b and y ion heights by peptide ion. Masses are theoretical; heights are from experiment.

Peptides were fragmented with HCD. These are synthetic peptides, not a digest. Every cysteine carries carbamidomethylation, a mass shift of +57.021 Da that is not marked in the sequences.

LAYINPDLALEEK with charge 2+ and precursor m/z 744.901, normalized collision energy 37
[147.113, 12%] = y1
[185.128, 87%] = b2
[276.155, 32%] = y2
[348.192, 76%] = b3
[405.198, 26%] = y3
[457.745, 11%] = y8++
[461.276, 2%] = b4
[514.767, 1%] = y9++
[518.282, 55%] = y4
[571.309, 4%] = y10++
[575.319, 2%] = b5
[589.319, 45%] = y5
[702.403, 40%] = y6
[787.398, 2%] = b7
[817.430, 16%] = y7
[914.483, 100%] = y8
[1028.526, 35%] = y9
[1141.610, 12%] = y10
[1304.673, 2%] = y11
[1375.710, 1%] = y12

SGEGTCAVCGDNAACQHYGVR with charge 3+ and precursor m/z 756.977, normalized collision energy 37
[145.061, 47%] = b2
[175.119, 63%] = y1
[274.103, 29%] = b3
[274.187, 13%] = y2
[316.169, 6%] = y5++
[331.209, 81%] = y3
[432.173, 9%] = b5
[460.214, 15%] = y7++
[494.272, 95%] = y4
[495.732, 18%] = y8++
[531.251, 7%] = y9++
[588.272, 9%] = y10++
[631.331, 82%] = y5
[645.786, 6%] = y11++
[674.297, 19%] = y12++
[754.312, 40%] = y13++
[759.390, 56%] = y6
[803.846, 14%] = y14++
[919.420, 100%] = y7
[990.457, 81%] = y8
[1061.495, 43%] = y9
[1175.537, 33%] = y10
[1290.564, 13%] = y11
[1347.586, 54%] = y12
[1507.616, 33%] = y13
[1606.685, 13%] = y14

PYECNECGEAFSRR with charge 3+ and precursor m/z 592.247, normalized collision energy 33
[175.119, 6%] = y1
[261.123, 14%] = b2
[283.164, 1%] = y4++
[318.682, 4%] = y5++
[331.220, 1%] = y2
[383.204, 1%] = y6++
[390.166, 5%] = b3
[411.714, 2%] = y7++
[418.252, 1%] = y3
[491.730, 10%] = y8++
[550.197, 1%] = b4
[556.251, 3%] = y9++
[565.320, 1%] = y4
[613.273, 10%] = y10++
[636.358, 3%] = y5
[664.240, 1%] = b5
[693.288, 41%] = y11++
[757.809, 96%] = y12++
[793.282, 1%] = b6
[800.811, 1%] = b13++
[839.341, 100%] = y13++
[982.452, 1%] = y8

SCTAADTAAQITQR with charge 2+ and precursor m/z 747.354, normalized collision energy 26
[175.119, 12%] = y1
[248.070, 31%] = b2
[303.178, 8%] = y2
[349.118, 28%] = b3
[404.225, 51%] = y3
[420.155, 14%] = b4
[491.192, 21%] = b5
[517.309, 29%] = y4
[606.219, 11%] = b6
[623.823, 10%] = y12++
[645.368, 33%] = y5
[707.266, 17%] = b7
[716.405, 78%] = y6
[787.442, 52%] = y7
[849.341, 8%] = b9
[888.490, 49%] = y8
[977.399, 11%] = b10
[1003.517, 100%] = y9
[1074.554, 93%] = y10
[1090.483, 12%] = b11
[1145.591, 49%] = y11
[1246.639, 59%] = y12

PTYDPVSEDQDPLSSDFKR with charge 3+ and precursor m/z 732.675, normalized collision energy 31
[175.119, 19%] = y1
[199.108, 35%] = b2
[225.645, 1%] = y3++
[303.214, 4%] = y2
[326.674, 2%] = y5++
[362.171, 8%] = b3
[370.190, 6%] = y6++
[426.732, 2%] = y7++
[450.282, 19%] = y3
[475.259, 94%] = y8++
[477.198, 85%] = b4
[532.772, 8%] = y9++
[565.309, 8%] = y4
[574.251, 12%] = b5
[596.801, 3%] = y10++
[652.341, 24%] = y5
[654.315, 6%] = y11++
[673.319, 39%] = b6
[718.836, 3%] = y12++
[739.373, 72%] = y6
[760.351, 10%] = b7
[762.352, 18%] = y13++
[811.886, 4%] = y14++
[852.457, 23%] = y7
[860.413, 58%] = y15++
[889.394, 10%] = b8
[917.926, 11%] = y16++
[949.510, 100%] = y8
[999.458, 16%] = y17++
[1004.421, 10%] = b9
[1049.982, 10%] = y18++
[1064.537, 18%] = y9
[1132.479, 3%] = b10
[1192.596, 6%] = y10
[1247.506, 21%] = b11
[1307.623, 7%] = y11
[1436.665, 3%] = y12
[1523.697, 8%] = y13

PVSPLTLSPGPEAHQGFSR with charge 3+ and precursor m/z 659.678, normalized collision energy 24
[175.119, 3%] = y1
[197.128, 45%] = b2
[284.160, 63%] = b3
[366.183, 3%] = y6++
[381.213, 4%] = b4
[401.701, 6%] = y7++
[466.241, 7%] = y4
[494.297, 12%] = b5
[514.749, 5%] = y9++
[543.260, 5%] = y10++
[591.786, 60%] = y11++
[594.299, 65%] = y5
[635.302, 44%] = y12++
[691.844, 17%] = y13++
[708.429, 3%] = b7
[731.358, 8%] = y6
[742.368, 26%] = y14++
[795.461, 9%] = b8
[798.910, 11%] = y15++
[802.395, 6%] = y7
[847.436, 100%] = y16++
[858.441, 9%] = b17++
[890.952, 93%] = y17++
[940.487, 10%] = y18++
[1028.491, 4%] = y9
[1182.565, 20%] = y11
[1269.597, 6%] = y12

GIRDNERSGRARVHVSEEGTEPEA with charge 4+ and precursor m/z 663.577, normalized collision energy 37
[219.098, 16%] = y2
[316.150, 100%] = y3
[421.217, 6%] = b7++
[442.241, 15%] = b4
[640.668, 16%] = b17+++
[683.683, 21%] = b18+++
[685.326, 9%] = b6
[702.690, 24%] = b19+++
[736.372, 10%] = b20+++
[779.387, 59%] = b21+++

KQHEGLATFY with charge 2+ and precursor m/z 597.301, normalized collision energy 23
[182.081, 20%] = y1
[257.161, 2%] = b2
[329.150, 54%] = y2
[382.706, 7%] = b7++
[394.220, 8%] = b3
[430.197, 9%] = y3
[433.230, 41%] = b8++
[501.234, 5%] = y4
[506.764, 100%] = b9++
[523.262, 8%] = b4
[580.284, 3%] = b5
[671.340, 3%] = y6
[693.368, 17%] = b6
[764.405, 28%] = b7
[800.383, 3%] = y7
[865.453, 56%] = b8
[937.441, 7%] = y8
[1012.521, 26%] = b9
[1065.500, 1%] = y9

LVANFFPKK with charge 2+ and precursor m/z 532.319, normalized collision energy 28
[147.113, 5%] = y1
[213.160, 32%] = b2
[275.208, 2%] = y2
[284.197, 4%] = b3
[372.261, 24%] = y3
[390.724, 1%] = y6++
[398.240, 1%] = b4
[426.242, 10%] = y7++
[475.777, 10%] = y8++
[519.329, 9%] = y4
[545.308, 2%] = b5
[666.397, 9%] = y5
[692.377, 1%] = b6
[780.440, 16%] = y6
[789.429, 1%] = b7
[851.477, 100%] = y7
[917.524, 1%] = b8
[950.546, 11%] = y8

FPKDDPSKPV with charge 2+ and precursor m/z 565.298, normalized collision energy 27
[215.139, 100%] = y2
[245.128, 5%] = b2
[343.234, 3%] = y3
[373.223, 5%] = b3
[443.237, 12%] = y8++
[458.232, 9%] = b8++
[488.250, 5%] = b4
[491.764, 18%] = y9++
[506.759, 8%] = b9++
[527.319, 21%] = y5
[603.277, 31%] = b5
[757.373, 4%] = y7
[787.362, 11%] = b7
[885.468, 10%] = y8
[915.457, 65%] = b8

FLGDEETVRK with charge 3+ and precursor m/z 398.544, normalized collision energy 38
[147.113, 13%] = y1
[252.169, 7%] = y4++
[261.160, 6%] = b2
[303.214, 33%] = y2
[381.211, 3%] = y6++
[402.282, 35%] = y3
[438.725, 8%] = y7++
[467.235, 7%] = y8++
[503.330, 100%] = y4
[632.373, 81%] = y5
[761.415, 51%] = y6
[876.442, 14%] = y7
[933.464, 44%] = y8